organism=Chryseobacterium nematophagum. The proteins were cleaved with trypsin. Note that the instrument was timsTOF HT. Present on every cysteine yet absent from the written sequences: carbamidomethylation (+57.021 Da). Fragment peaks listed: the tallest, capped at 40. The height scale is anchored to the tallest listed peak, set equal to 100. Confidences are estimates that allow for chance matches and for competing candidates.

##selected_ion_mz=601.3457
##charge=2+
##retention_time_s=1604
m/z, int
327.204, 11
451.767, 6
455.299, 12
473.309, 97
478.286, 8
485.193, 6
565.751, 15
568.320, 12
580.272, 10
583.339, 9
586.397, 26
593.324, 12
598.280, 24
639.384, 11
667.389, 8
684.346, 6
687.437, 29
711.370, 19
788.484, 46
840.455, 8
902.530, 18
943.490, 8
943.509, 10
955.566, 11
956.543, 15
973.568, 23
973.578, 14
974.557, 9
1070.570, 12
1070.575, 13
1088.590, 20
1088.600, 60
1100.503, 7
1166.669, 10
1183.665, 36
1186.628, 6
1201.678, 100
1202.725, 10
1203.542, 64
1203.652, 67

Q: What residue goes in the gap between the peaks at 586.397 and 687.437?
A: The residue mass of threonine (T) is 101.048, which matches the gap of 101.040.

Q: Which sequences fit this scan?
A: IDANTTIPTKK
Conf.: 0.99

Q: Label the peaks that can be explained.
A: {"1201.678": "parent", "473.309": "y4", "788.484": "y7", "687.437": "y6", "586.397": "y5", "598.280": "b6-H2O", "973.568": "y9", "1088.590": "y10", "711.370": "b7-H2O", "902.530": "y8", "956.543": "y9-NH3", "1070.575": "y10-H2O", "455.299": "y4-H2O", "955.566": "y9-H2O", "327.204": "PTK internal", "478.286": "y9-H2O^2", "451.767": "y8^2"}